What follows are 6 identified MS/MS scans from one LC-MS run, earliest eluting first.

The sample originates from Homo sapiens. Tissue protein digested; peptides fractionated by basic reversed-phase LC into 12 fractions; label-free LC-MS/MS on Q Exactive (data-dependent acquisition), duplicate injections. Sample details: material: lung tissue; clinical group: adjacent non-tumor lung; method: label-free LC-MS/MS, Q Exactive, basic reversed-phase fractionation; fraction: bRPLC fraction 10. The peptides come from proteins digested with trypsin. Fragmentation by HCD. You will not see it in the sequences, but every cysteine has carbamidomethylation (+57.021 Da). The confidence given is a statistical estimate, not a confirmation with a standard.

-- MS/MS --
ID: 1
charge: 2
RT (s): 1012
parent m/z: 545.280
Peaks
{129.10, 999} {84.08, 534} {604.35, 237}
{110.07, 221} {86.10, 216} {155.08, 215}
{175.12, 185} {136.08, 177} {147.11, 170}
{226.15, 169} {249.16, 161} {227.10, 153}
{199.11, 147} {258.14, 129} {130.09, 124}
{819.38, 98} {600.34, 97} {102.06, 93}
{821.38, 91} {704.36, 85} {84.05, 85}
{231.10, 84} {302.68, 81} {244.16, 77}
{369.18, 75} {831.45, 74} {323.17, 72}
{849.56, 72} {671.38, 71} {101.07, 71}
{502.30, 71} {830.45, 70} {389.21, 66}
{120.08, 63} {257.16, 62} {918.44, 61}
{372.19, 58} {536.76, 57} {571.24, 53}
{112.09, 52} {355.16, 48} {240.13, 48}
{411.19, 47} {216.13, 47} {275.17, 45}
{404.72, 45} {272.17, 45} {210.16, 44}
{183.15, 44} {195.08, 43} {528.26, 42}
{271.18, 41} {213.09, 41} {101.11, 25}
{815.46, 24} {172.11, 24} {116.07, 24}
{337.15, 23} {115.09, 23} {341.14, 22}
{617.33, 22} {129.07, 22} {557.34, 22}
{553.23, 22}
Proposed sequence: [Carbamyl]-KVDSDLNQK
Confidence: confident
Calculated mass: 1088.5462 Da
From protein: Periplakin (PPL, O60437)
Residues: 338-346
Taxon: Homo sapiens
Measured neutral mass: 1088.545 Da
Assigned peaks:
* 129.10 = y1-H2O
* 84.08 = Imm-K-NH3
* 86.10 = Imm-L/I
* 147.11 = y1
* 258.14 = y2-NH3
* 130.09 = y1-NH3
* 819.38 = y7
* 704.36 = y6
* 84.05 = Imm-Q-NH3
* 369.18 = b3-NH3
* 101.07 = Imm-Q
* 502.30 = y4
* 389.21 = y3
* 257.16 = y2-H2O
* 918.44 = y8
* 372.19 = y3-NH3
* 536.76 = parent-NH3²⁺
* 571.24 = b5-NH3
* 275.17 = y2
* 271.18 = b2
* 101.11 = Imm-K
* 172.11 = b1
* 617.33 = y5

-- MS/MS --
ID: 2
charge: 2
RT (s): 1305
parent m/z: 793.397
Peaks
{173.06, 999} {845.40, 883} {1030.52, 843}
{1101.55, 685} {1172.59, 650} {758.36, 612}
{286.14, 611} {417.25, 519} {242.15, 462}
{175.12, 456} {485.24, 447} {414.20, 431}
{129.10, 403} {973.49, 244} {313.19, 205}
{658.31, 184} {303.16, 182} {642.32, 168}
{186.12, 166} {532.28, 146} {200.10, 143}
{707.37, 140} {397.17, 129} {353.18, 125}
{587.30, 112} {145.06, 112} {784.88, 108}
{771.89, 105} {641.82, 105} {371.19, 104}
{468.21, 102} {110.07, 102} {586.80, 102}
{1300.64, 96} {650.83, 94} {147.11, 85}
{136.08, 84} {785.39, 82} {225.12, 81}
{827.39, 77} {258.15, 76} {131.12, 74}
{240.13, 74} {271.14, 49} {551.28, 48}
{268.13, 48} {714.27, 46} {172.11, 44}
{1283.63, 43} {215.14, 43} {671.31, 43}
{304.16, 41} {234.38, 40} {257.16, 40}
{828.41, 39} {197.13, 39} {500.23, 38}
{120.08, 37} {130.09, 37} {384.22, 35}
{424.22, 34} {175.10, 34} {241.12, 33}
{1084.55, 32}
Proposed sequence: [Carbamyl]-ELQAAGKSPEDLER
Confidence: confident
Calculated mass: 1584.7744 Da
From protein: Glucose-6-phosphate isomerase (GPI, P06744)
Residues: 448-461
Taxon: Homo sapiens
Measured neutral mass: 1584.779 Da
Assigned peaks:
* 173.06 = b1
* 845.40 = y7
* 1030.52 = y9
* 1101.55 = y10
* 1172.59 = y11
* 758.36 = y6
* 286.14 = b2
* 417.25 = y3
* 242.15 = LQ internal
* 175.12 = y1
* 485.24 = b4
* 414.20 = b3
* 973.49 = y8
* 313.19 = LQA internal
* 642.32 = y12-NH3²⁺
* 186.12 = GK internal
* 532.28 = y4
* 200.10 = QA internal
* 707.37 = y13²⁺
* 397.17 = b3-NH3
* 587.30 = y11²⁺ iso1
* 145.06 = a1
* 784.88 = parent-NH3²⁺
* 641.82 = b12²⁺
* 371.19 = b7²⁺
* 468.21 = b4-NH3
* 586.80 = y11²⁺
* 1300.64 = y12
* 650.83 = y12²⁺
* 827.39 = y7-H2O
* 258.15 = a2
* 271.14 = QAA internal
* 551.28 = y10²⁺
* 268.13 = b2-H2O
* 172.11 = QA-CO internal
* 1283.63 = y12-NH3
* 304.16 = y2
* 257.16 = AGK internal
* 828.41 = b8
* 384.22 = LQAA internal

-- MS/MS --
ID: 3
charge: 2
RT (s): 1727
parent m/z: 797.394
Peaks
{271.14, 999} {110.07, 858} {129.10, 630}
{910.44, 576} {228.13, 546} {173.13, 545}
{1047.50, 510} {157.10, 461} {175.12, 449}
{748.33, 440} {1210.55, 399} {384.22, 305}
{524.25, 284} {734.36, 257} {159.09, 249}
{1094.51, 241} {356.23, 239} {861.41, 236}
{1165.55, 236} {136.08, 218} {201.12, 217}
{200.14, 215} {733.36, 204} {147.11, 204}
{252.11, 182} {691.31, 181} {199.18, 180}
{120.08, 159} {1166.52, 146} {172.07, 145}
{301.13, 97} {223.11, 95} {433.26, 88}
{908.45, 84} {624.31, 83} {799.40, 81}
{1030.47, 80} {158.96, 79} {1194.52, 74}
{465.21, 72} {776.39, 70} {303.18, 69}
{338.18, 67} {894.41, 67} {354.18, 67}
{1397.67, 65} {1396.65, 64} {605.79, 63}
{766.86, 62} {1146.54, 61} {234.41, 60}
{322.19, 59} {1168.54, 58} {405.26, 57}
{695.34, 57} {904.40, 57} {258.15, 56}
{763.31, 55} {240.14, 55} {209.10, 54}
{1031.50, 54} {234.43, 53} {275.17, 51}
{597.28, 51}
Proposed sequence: [Carbamyl]-INIYHNTASNTFR
Confidence: confident
Calculated mass: 1592.7696 Da
From protein: Ena/VASP-like protein (EVL, Q9UI08)
Residues: 36-48
Taxon: Homo sapiens
Measured neutral mass: 1592.773 Da
Assigned peaks:
* 271.14 = b2
* 110.07 = Imm-H
* 129.10 = a1
* 910.44 = y8
* 228.13 = NI internal
* 1047.50 = y9
* 157.10 = b1
* 175.12 = y1
* 1210.55 = y10
* 384.22 = b3
* 524.25 = y9²⁺
* 356.23 = a3
* 136.08 = Imm-Y
* 200.14 = NI-CO internal
* 252.11 = HN internal
* 120.08 = Imm-F
* 301.13 = YH internal
* 624.31 = y5
* 1030.47 = y9-NH3
* 322.19 = y2
* 695.34 = y6

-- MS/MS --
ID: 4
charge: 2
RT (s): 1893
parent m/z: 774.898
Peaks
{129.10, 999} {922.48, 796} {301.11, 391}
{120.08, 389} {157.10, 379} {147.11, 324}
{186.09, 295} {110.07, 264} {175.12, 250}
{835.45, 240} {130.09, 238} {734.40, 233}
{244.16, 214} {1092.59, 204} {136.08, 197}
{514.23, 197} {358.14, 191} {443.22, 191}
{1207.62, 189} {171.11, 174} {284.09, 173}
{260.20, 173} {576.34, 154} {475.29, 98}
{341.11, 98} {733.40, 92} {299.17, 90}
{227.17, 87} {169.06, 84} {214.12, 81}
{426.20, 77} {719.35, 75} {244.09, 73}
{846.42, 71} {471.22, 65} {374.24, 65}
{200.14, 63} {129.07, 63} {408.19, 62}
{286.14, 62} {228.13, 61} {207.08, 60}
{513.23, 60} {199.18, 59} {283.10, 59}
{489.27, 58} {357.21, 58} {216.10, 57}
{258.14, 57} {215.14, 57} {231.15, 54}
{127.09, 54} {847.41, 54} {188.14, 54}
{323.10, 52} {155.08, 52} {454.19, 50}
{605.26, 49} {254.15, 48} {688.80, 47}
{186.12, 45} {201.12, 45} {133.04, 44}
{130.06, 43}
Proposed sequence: [Carbamyl]-IGQDGISTSATTNLK
Confidence: confident
Calculated mass: 1547.7791 Da
From protein: Apolipoprotein B-100 (APOB, P04114)
Residues: 1647-1661
Taxon: Homo sapiens
Measured neutral mass: 1547.781 Da
Assigned peaks:
* 129.10 = a1
* 922.48 = y9
* 301.11 = GQD internal
* 157.10 = b1
* 147.11 = y1
* 186.09 = GQ internal
* 835.45 = y8
* 130.09 = y1-NH3
* 734.40 = y7
* 1092.59 = y11
* 514.23 = b5
* 358.14 = GQDG internal
* 1207.62 = y12
* 171.11 = GI internal
* 260.20 = y2
* 576.34 = y5
* 475.29 = y4
* 214.12 = b2
* 244.09 = QD internal
* 374.24 = y3
* 200.14 = NL-CO internal
* 286.14 = DGI internal
* 228.13 = NL internal
* 357.21 = y3-NH3
* 216.10 = TN internal
* 258.14 = GIS internal
* 186.12 = a2
* 201.12 = IS internal

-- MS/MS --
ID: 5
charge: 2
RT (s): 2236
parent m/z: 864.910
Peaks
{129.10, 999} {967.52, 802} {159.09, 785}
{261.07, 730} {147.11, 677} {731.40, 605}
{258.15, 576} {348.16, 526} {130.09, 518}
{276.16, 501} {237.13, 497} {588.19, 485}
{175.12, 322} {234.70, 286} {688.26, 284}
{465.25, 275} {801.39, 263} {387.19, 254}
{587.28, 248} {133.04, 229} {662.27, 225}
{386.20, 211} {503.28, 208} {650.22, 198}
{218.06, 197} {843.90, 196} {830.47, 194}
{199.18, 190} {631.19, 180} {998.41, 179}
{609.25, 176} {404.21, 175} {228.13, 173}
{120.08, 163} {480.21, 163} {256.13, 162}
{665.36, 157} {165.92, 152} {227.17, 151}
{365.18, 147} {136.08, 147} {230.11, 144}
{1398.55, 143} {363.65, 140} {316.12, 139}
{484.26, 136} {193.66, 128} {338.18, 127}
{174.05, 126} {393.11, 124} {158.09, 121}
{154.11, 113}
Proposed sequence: [Carbamyl]-GCWDSIHVVEVQEK
Confidence: probable
Calculated mass: 1727.7937 Da
From protein: F-actin-capping protein subunit beta (CAPZB, P47756)
Residues: 146-159
Taxon: Homo sapiens
Measured neutral mass: 1727.805 Da
Assigned peaks:
* 129.10 = y1-H2O
* 967.52 = y8
* 159.09 = Imm-W
* 261.07 = b2
* 147.11 = y1
* 731.40 = y6
* 258.15 = y2-H2O
* 130.09 = y1-NH3
* 276.16 = y2
* 237.13 = HV internal
* 465.25 = HVVE internal
* 387.19 = y3-NH3
* 133.04 = Imm-C(cam)
* 386.20 = y3-H2O
* 503.28 = y4
* 830.47 = y7
* 631.19 = b5-H2O
* 998.41 = b8
* 404.21 = y3
* 228.13 = VQ internal
* 484.26 = y8²⁺
* 338.18 = SIH internal

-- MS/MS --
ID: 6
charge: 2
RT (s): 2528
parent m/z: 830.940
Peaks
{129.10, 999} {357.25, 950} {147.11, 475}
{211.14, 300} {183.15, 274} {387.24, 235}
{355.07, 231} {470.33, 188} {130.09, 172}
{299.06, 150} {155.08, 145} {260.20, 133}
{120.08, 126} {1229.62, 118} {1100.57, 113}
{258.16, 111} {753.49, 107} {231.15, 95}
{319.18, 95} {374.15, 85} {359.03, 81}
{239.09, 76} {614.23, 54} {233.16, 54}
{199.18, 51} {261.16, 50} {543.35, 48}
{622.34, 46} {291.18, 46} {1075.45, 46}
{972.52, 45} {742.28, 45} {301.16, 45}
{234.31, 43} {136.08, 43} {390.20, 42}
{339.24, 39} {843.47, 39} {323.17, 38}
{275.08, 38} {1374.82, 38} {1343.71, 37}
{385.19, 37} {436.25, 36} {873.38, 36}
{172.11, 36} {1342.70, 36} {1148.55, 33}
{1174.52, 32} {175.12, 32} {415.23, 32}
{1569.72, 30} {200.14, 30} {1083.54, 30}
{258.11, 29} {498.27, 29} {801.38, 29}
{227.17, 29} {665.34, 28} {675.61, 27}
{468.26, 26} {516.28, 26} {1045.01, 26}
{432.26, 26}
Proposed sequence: [Carbamyl]-KFLEQECNVLPLK
Confidence: confident
Calculated mass: 1659.8654 Da
From protein: Pulmonary surfactant-associated protein B (SFTPB, P07988)
Residues: 94-106
Taxon: Homo sapiens
Measured neutral mass: 1659.865 Da
Assigned peaks:
* 129.10 = y1-H2O
* 357.25 = y3
* 147.11 = y1
* 211.14 = LP internal
* 183.15 = LP-CO internal
* 470.33 = y4
* 130.09 = y1-NH3
* 260.20 = y2
* 120.08 = Imm-F
* 1229.62 = y10
* 1100.57 = y9
* 319.18 = b2
* 374.15 = CNV internal
* 233.16 = FL-CO internal
* 261.16 = FL internal
* 291.18 = a2
* 1075.45 = b8-NH3
* 972.52 = y8
* 301.16 = b2-H2O
* 390.20 = FLE internal
* 339.24 = y3-H2O
* 843.47 = y7
* 275.08 = CN internal
* 1343.71 = y11 iso1
* 172.11 = b1
* 1342.70 = y11
* 1174.52 = b9-NH3
* 415.23 = b3-NH3
* 1083.54 = y9-NH3
* 258.11 = EQ internal
* 801.38 = b6-NH3
* 432.26 = b3